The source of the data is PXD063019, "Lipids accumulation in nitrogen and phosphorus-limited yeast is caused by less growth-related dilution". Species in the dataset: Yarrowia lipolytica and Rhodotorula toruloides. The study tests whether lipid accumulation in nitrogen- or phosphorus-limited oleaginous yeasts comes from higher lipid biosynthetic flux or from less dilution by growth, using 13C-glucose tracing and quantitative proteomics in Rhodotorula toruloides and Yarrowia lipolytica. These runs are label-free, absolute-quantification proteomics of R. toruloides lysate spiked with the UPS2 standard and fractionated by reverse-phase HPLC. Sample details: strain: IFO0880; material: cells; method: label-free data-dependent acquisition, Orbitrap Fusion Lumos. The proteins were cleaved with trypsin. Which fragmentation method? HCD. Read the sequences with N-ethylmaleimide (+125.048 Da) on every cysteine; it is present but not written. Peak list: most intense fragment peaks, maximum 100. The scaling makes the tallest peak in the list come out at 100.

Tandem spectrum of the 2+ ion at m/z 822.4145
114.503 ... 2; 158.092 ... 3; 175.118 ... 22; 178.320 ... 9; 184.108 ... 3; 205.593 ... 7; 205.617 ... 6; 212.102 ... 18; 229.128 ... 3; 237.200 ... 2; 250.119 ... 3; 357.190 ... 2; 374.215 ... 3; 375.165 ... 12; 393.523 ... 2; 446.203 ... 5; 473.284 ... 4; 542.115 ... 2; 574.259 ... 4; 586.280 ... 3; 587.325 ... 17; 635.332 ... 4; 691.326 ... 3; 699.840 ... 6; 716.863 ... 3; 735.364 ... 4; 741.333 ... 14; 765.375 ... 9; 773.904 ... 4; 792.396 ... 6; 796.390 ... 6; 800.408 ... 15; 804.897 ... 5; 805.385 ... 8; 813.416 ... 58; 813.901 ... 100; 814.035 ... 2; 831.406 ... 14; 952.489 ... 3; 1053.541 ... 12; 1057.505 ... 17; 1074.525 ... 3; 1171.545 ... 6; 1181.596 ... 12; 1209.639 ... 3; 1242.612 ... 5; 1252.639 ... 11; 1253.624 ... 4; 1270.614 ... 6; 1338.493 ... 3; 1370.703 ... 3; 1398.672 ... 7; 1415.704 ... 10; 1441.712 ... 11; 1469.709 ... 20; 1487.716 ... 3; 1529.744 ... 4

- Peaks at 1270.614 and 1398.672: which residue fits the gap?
  The spacing comes out at 128.058. That corresponds to glutamine (Q), residue mass 128.059.

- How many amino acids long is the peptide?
  Residue count: 14.

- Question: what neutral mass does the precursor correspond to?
  Neutral mass: 1642.814 Da; formula: (m/z − 1.00728) × 2.

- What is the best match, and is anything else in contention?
  - PNYAQTRPENVQAR (confident, 99%)

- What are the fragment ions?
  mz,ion
813.901,prec-NH3++
813.416,y7
175.118,y1
1469.709,b13
212.102,b2
1057.505,b9
587.325,y5
831.406,b7
1053.541,y9-NH3
375.165,b3
1181.596,y10-NH3
1252.639,y11-NH3
1441.712,a13
1415.704,y12-NH3
765.375,y13-NH3++
1398.672,b12
796.390,y7-NH3
1171.545,b10
699.840,b12++
1270.614,b11
446.203,b4
1242.612,a11
735.364,b13++
574.259,b5
635.332,y11++
1529.744,y13-NH3
473.284,y4
952.489,y8-NH3
374.215,y3
716.863,y12++
691.326,b12-NH3++
586.280,b10++
158.092,y1-NH3
184.108,a2
229.128,y2-NH3
357.190,y3-NH3

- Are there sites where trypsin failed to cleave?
  None.

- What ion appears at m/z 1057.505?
  mz=1057.505; ion=b9; description=the first 9 residues (PNYAQTRPE), charge 1+